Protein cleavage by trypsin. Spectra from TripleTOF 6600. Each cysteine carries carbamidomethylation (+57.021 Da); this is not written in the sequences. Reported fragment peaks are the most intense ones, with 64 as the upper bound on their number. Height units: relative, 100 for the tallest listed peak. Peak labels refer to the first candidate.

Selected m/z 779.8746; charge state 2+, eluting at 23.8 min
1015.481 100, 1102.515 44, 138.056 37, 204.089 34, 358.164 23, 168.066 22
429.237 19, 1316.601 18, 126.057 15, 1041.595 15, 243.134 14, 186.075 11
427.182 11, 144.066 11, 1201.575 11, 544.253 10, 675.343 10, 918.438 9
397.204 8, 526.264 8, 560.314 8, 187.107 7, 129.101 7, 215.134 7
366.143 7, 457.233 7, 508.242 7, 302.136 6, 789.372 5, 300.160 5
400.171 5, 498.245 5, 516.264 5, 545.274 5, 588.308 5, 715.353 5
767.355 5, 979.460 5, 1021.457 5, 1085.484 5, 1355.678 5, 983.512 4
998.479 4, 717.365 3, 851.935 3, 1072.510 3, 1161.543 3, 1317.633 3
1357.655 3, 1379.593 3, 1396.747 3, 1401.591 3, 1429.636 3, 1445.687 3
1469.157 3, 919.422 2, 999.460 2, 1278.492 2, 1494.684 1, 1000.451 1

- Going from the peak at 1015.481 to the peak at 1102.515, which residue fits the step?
  The residue mass of serine (S) is 87.032, which matches the gap of 87.034.

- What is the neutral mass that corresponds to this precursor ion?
  The calculation (m/z − 1.00728) × 2 returns 1557.735 Da.

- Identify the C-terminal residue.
  Residue: arginine (R).

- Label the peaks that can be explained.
  560.314: y(5), 675.343: y(6) +D, 789.372: y(7) +N, 918.438: y(8) +E, 1015.481: y(9) +P, 508.242: y(9)²⁺, 1102.515: y(10) +S, 1201.575: y(11) +V, 1316.601: y(12) +D, 243.134: b(2) +LE, 358.164: b(3) +D, 457.233: b(4) +V, 544.253: b(5) +S, 1085.484: y(10)-NH3, 429.237: a(4), 516.264: a(5), 187.107: int VS, 302.136: int DVS

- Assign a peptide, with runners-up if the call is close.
  LEDVSPENDGSIQR 99%

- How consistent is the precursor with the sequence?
  The mass error is +4.9 ppm, as the calculated m/z is 779.8708.

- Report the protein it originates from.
  peptidylprolyl isomerase (A0A1Z5KX87), residues 138 to 151 (not unique: other genes encoding it, 1).

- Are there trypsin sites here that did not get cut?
  No site was missed.